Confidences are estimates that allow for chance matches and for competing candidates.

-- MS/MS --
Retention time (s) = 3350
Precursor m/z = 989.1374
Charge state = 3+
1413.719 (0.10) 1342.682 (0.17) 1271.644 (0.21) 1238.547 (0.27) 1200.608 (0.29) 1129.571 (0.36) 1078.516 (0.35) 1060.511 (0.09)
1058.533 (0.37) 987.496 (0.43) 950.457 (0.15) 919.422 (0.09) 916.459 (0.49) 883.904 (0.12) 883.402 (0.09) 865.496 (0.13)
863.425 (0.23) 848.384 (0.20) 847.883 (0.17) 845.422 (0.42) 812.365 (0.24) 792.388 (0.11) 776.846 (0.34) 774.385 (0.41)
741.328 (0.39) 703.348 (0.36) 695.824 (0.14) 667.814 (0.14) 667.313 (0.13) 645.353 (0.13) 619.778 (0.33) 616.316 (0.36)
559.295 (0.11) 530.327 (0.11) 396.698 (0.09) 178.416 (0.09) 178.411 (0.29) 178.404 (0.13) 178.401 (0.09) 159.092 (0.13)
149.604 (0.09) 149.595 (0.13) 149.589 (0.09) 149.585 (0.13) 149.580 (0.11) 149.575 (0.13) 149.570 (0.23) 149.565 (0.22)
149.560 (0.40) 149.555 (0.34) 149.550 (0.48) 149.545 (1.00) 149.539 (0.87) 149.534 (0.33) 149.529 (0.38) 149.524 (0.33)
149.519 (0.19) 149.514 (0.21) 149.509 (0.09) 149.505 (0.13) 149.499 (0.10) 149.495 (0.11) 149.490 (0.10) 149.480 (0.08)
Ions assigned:
* 159.092 = imm W
* 530.327 = b3
* 559.295 = y5
* 616.316 = y6
* 645.353 = b4
* 703.348 = y7
* 774.385 = y8
* 792.388 = b5
* 845.422 = y9
* 863.425 = b6
* 916.459 = y10
* 950.457 = b7
* 987.496 = y11
* 1058.533 = y12
* 1060.511 = b8-H2O
* 1078.516 = b8
* 1129.571 = y13
* 1200.608 = y14
* 1238.547 = b9
* 1271.644 = y15
* 1342.682 = y16
* 1413.719 = y17
Rank 1: [TMTpro]-GPADM[Oxidation]ASQC[Carbamidomethyl]WGAAAAAAAAAAASGGAQQR (0.99)
Calculated monoisotopic mass: 2964.3891 Da | Precursor mass error: +0.4 ppm | Cleavages seen: 20 of 28 | Source protein: AT-rich interactive domain-containing protein 1A (ARID1A, O14497) | Species: Homo sapiens | Precursor neutral mass: 2964.390 Da | Residues whose order the peaks leave open: G1-A3, W10-A12, G25-R29

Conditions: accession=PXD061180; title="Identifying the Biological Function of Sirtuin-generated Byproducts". Sampled organism(s): Homo sapiens. Sample conditions: strain: HCT116; material: cell lysate; extract: soluble fraction after 48-58 °C heat gradient; multiplexed treatments: water control, O-acetyl-ADP-ribose, ADP-ribose, nicotinamide, NAD, AMP (1 mM each). Cleaved with trypsin. Instrument: Orbitrap Fusion Lumos (fragmentation by HCD).